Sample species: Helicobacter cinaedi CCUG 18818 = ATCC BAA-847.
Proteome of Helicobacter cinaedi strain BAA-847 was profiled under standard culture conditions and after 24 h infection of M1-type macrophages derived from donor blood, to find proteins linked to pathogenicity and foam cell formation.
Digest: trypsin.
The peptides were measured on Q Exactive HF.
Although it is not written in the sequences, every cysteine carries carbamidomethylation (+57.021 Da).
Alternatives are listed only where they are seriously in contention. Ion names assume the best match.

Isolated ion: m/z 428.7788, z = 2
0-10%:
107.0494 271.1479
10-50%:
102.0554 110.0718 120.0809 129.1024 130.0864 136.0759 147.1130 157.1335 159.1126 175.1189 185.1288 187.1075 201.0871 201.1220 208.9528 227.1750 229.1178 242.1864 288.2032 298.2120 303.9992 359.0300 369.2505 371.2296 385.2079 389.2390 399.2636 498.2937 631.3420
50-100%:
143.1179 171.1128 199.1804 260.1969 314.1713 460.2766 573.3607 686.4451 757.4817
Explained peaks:
147.11  y(1) +K
260.20  y(2) +L
389.24  y(3) +E
460.28  y(4) +A
573.36  y(5) +I
686.45  y(6) +I
757.48  y(7) +A
171.11  b(2) +VA
129.10  y(1)-H2O
130.09  y(1)-NH3
242.19  y(2)-H2O
371.23  y(3)-H2O
143.12  a(2)
157.13  int AI-CO
185.13  int AI
199.18  int II-CO
201.09  int AE
227.18  int II
298.21  int AII
314.17  int IAE
369.25  int AIIA
102.06  imm E
Best match: VAIIAELK [almost certain]
Modified residues: none
Elemental formula: C40H73N9O11
Protein: Elongation factor Ts (tsf, A0AAI8QG51)
Neutral mass: 855.543 Da